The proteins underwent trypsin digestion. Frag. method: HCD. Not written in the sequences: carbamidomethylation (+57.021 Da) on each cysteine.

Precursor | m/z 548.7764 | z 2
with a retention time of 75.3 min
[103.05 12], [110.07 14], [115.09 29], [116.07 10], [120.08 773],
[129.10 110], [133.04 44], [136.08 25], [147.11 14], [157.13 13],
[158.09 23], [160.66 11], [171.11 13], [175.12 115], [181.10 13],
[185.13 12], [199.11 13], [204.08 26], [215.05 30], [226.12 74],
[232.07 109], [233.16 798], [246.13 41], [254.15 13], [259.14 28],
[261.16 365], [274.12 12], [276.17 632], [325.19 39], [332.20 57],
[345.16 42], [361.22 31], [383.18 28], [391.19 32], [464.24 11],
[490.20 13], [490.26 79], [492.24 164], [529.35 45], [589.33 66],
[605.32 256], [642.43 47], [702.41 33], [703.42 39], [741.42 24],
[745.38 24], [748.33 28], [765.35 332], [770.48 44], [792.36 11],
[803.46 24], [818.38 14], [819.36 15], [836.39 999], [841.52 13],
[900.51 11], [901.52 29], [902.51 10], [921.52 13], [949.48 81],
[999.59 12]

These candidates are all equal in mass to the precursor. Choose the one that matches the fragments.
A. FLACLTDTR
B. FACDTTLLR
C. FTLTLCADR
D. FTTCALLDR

Candidate A. Counting the matched b and y ions gives 10 for A, 2 for B, 2 for C and 2 for D.

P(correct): 99%
What each peak is:
Imm-F	120.08
Imm-C(cam)	133.04
LA-CO internal	157.13
y1-NH3	158.09
y1	175.12
LA internal	185.13
AC-CO internal	204.08
AC internal	232.07
a2	233.16
CL-CO internal	246.13
y2-NH3	259.14
b2	261.16
CL internal	274.12
y2	276.17
b3	332.20
LAC internal	345.16
y6 2+	383.18
y3	391.19
CLTD internal	490.20
y4	492.24
y6-NH3	748.33
y6	765.35
y7-H2O	818.38
y7-NH3	819.36
y7	836.39
y8	949.48